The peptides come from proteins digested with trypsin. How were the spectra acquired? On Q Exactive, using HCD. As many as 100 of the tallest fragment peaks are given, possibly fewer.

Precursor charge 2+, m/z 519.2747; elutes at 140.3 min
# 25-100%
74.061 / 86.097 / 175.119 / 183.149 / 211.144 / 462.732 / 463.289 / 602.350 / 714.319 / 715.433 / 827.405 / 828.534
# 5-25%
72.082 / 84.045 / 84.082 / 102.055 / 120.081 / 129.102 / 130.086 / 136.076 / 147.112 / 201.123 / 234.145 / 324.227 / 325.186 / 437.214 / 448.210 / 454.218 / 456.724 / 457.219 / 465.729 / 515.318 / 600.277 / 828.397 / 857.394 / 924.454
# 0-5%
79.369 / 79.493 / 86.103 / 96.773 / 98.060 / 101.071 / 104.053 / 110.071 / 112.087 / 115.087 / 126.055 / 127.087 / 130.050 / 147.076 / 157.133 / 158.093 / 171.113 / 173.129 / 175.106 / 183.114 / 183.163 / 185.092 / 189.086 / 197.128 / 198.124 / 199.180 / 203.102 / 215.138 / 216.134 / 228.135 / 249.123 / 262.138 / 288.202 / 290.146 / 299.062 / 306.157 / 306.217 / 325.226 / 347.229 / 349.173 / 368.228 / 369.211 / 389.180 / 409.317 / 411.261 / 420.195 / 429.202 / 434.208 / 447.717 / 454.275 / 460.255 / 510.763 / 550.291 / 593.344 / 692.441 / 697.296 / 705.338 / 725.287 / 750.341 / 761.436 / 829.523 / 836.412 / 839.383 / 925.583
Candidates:
1. LPLNYFDR (secure, 99%)
PTMs: none
Precursor mass error: +0.6 ppm
Matched intensity: 55%
Bonds covered: 7 of 7
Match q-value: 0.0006
Observed mass: 1036.535 Da
Residues the ladder does not order: none
Peak labels: 175.119 y_1, 290.146 y_2, 437.214 y_3, 600.277 y_4, 714.319 y_5, 827.405 y_6, 924.454 y_7, 462.732 y_7 2+, 211.144 b_2, 324.227 b_3, 158.093 y_1-NH3, 697.296 y_5-NH3, 454.218 y_7-NH3 2+, 306.217 b_3-H2O, 183.149 a_2, 510.763 p-NH3 2+, 228.135 int. LN, 325.186 int. PLN, 750.341 int. PLNYFD, 86.097 Imm-L/I, 112.087 Imm-R-NH3, 120.081 Imm-F, 136.076 Imm-Y, 325.226 b_3 isotope, 828.397 y_6 isotope